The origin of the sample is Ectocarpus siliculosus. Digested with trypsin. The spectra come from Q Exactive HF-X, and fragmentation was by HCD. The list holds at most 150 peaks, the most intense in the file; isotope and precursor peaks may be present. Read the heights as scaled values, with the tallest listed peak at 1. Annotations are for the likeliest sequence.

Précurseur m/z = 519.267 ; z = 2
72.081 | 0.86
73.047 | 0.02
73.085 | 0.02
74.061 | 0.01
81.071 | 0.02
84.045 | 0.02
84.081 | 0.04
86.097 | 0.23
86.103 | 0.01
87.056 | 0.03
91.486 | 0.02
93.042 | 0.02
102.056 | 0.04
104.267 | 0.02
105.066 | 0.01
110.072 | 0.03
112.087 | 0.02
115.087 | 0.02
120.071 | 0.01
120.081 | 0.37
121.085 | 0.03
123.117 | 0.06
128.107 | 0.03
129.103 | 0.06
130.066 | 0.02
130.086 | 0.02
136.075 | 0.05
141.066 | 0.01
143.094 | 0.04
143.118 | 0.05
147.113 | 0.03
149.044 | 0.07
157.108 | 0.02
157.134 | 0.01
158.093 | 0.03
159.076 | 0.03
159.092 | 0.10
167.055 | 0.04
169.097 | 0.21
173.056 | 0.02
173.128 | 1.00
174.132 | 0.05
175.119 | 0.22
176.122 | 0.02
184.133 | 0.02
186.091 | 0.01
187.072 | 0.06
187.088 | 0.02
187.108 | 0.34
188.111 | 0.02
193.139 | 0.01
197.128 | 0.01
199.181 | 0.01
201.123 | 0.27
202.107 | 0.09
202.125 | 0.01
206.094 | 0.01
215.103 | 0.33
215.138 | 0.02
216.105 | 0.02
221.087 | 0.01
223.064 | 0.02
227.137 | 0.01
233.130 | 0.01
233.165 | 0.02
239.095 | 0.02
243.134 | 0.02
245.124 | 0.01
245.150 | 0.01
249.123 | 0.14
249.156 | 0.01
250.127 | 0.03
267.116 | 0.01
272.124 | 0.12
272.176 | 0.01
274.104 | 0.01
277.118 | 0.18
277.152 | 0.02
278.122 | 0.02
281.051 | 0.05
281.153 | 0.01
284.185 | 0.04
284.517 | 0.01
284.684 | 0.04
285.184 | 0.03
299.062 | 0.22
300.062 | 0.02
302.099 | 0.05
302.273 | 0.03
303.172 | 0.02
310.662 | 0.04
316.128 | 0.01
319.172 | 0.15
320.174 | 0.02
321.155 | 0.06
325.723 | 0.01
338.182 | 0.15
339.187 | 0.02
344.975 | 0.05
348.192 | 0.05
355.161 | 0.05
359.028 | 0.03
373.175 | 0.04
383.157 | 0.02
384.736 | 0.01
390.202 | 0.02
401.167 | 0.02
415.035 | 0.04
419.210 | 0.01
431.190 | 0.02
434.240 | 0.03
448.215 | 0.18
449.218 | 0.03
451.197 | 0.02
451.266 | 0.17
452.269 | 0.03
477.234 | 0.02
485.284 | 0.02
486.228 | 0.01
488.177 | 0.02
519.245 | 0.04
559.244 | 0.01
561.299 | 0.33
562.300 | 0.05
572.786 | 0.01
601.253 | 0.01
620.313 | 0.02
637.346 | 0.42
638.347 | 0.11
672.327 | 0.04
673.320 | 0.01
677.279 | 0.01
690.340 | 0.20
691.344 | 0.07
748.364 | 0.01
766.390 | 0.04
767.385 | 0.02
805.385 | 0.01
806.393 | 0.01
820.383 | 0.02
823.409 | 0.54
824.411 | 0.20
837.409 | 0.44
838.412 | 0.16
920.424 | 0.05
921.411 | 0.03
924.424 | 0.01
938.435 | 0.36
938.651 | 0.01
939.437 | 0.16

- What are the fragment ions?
  imm(E-H2O)	84.05
imm(L/I)	86.10
imm(E)	102.06
imm(R-NH3)	112.09
imm(F)	120.08
imm(F) iso1	121.09
y1-H2O	157.11
y1-NH3	158.09
a2	173.13
a2 iso1	174.13
y1	175.12
y1 iso1	176.12
b2	201.12
b2 iso1	202.13
y2-NH3	245.12
int. EGS	274.10
y5²⁺	281.15
y3	319.17
y3 iso1	320.17
b3	348.19
int. IFE	390.20
y7²⁺	419.21
y4-NH3	431.19
y4	448.22
y4 iso1	449.22
b4	477.23
int. FEIE	519.25
y5	561.30
y5 iso1	562.30
y6-H2O	672.33
y6-NH3	673.32
y6	690.34
y6 iso1	691.34
y7-NH3	820.38
y7	837.41
y7 iso1	838.41

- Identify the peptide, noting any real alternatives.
  1) SIFEIEGSR: 0.99